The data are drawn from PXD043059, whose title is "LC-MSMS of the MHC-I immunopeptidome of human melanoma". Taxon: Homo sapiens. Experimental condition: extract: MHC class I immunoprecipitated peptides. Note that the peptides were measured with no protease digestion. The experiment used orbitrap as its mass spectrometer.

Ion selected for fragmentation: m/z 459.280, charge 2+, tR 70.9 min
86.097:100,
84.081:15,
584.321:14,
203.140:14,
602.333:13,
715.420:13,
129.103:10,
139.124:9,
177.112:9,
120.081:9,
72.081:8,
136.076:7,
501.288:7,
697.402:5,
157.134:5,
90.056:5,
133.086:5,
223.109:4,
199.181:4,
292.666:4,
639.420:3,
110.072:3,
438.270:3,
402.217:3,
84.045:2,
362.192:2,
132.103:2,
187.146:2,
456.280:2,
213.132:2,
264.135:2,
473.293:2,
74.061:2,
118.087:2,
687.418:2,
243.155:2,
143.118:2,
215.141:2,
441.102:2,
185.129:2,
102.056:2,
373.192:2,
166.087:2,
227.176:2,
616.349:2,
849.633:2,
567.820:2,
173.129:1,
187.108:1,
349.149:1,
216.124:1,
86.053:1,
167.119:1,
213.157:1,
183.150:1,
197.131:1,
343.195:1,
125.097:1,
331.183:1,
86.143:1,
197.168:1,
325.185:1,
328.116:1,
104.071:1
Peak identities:
90.056: y1
203.140: y2
331.183: b3
402.217: b4
501.288: b5
602.333: b6
715.420: b7
185.129: y2-H2O
584.321: b6-H2O
292.666: b6-H2O²⁺
697.402: b7-H2O
473.293: a5
187.146: TL-CO internal
197.131: TL-H2O internal
199.181: LL-CO internal
215.141: TL internal
227.176: LL internal
373.192: MAAV internal
72.081: imm. V
74.061: imm. T
84.081: imm. K-NH3
86.097: imm. L/I
Suggested sequence: KMAAVTLLA
Confidence: near certain, 99%
Chemical formula: C41H76N10O11S
Monoisotopic mass: 916.5416 Da
Explained intensity: 65%
Protein match: Heme A synthase COX15 (COX15, Q7KZN9)
Location: 354-362
Taxon: Homo sapiens
Order taken from the database: K1-A3